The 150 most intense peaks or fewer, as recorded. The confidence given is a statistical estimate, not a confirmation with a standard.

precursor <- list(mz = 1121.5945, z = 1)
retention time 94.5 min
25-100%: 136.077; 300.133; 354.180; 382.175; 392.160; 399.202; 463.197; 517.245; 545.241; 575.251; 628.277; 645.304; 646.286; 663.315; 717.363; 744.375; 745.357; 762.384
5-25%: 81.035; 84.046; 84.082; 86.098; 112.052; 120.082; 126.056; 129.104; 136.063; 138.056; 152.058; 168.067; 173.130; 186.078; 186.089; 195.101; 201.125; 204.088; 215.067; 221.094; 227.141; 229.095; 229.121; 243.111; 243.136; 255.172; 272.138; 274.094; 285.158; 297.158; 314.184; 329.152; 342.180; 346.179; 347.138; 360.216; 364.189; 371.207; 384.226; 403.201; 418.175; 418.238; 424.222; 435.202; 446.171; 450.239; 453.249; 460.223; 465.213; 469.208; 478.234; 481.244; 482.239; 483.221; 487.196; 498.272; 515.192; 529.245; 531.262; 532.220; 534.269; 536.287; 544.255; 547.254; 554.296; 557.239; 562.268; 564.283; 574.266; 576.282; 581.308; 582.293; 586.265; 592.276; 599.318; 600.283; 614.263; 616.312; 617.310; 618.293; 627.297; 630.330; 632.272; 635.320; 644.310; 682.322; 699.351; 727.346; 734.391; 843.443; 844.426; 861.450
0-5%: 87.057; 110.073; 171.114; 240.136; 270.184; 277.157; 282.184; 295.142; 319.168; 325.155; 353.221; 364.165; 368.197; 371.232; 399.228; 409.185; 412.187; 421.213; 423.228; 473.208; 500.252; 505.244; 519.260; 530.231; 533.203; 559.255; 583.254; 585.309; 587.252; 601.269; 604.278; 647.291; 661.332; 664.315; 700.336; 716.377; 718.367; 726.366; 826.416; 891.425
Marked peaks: y3 +VEL = 360.216 | b2 +SL = 201.125 | b3 +Y = 364.189 | b4 +G = 421.213 | b5 +G = 478.234 | b6 +N = 592.276 | b7 +A = 663.315 | b8 +V = 762.384 | b9 +V = 861.450 | y2-H2O = 243.136 | b5-H2O = 460.223 | b6-H2O = 574.266 | b6-NH3 = 575.251 | b7-H2O = 645.304 | b7-NH3 = 646.286 | b8-H2O = 744.375 | b8-NH3 = 745.357 | b9-H2O = 843.443 | b9-NH3 = 844.426 | a2 = 173.130 | a5 = 450.239 | a6 = 564.283 | a7 = 635.320 | a8 = 734.391 | internal GGN = 229.095 | internal GNA = 243.111 | internal AVV = 270.184 | internal NAV = 285.158 | internal GGNA = 300.133 | internal GNAV = 342.180 | internal NAVV = 384.226 | internal YGGN = 392.160 | internal AVVE = 399.228 | imm. E-H2O = 84.046 | imm. L/I = 86.098 | imm. N = 87.057 | imm. Y = 136.077 | b7-NH3 M+1 = 647.291 | b7 M+1 = 664.315
Best candidate: SLYGGNAVVEL [near certain, 99%]
Mods: none
Chemical formula: C50H80N12O17
Explained intensity: 41%
Bond coverage: 8 of 10
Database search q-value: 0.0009
Measured neutral mass: 1120.587 Da

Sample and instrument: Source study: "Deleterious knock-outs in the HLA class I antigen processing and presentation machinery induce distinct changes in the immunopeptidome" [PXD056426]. Material from Homo sapiens was analysed. Conditions of this sample: strain: HAP1; material: cultured cells; extract: HLA class I immunopeptides (W6/32 immunoprecipitation). The experiment did not involve protease digestion of the sample. Instrument used: Q Exactive HF. Fragmentation used: HCD.